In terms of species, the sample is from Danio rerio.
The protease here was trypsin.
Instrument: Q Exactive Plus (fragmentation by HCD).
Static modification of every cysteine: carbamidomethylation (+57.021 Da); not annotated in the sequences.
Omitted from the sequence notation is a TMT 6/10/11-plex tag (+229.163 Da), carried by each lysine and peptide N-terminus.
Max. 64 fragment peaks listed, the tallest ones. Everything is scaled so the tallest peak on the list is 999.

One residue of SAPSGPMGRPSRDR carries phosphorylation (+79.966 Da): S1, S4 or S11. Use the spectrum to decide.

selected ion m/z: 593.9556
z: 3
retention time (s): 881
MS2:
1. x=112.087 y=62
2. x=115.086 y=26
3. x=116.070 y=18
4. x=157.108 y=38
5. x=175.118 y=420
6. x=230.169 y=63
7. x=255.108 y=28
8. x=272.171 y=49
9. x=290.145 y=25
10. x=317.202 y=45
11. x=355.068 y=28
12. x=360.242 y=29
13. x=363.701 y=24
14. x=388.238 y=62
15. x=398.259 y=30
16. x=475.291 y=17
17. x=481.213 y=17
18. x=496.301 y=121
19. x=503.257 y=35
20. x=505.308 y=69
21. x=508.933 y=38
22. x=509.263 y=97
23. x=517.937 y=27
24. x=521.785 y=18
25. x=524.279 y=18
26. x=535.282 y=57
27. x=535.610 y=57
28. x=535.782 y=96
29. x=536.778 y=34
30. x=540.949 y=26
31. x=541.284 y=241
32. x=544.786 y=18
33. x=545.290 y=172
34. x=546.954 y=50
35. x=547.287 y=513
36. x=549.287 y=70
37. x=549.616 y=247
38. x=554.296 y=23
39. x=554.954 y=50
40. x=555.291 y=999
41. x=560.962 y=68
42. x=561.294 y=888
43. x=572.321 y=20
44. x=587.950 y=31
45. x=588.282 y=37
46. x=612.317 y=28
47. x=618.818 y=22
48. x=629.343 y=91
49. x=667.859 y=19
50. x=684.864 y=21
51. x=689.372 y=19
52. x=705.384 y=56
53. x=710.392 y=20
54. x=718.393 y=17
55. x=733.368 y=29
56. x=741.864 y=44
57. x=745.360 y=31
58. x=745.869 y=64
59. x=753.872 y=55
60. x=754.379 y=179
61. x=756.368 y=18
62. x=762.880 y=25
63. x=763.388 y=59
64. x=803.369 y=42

Looking at b9++ at 535.782, b4+ at 572.321 and b5+ at 629.343, the match is with S11, not with S4. What is seen for b2+ at 388.238, b9++ at 535.782 and b5+ at 629.343 fits S11 and does not fit S1. The modified site is S11, giving SAPSGPMGRPS(+79.97)RDR.

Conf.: firm, 99%
Annotation: y1+ (175.118), y2+ (290.145), b1+ (317.202), b2+ (388.238), b4+ (572.321), b5+ (629.343), b9++ (535.782), b13++ (803.369), y1-H2O+ (157.108), y5-H3PO4+ (612.317), b11-H3PO4++ (618.818), b13-H3PO4++ (754.379), a2+ (360.242), p-H3PO4+++ (561.294), p-H2O+++ (587.950), p-NH3+++ (588.282), imm. R-NH3 (112.087), whole tag (230.169)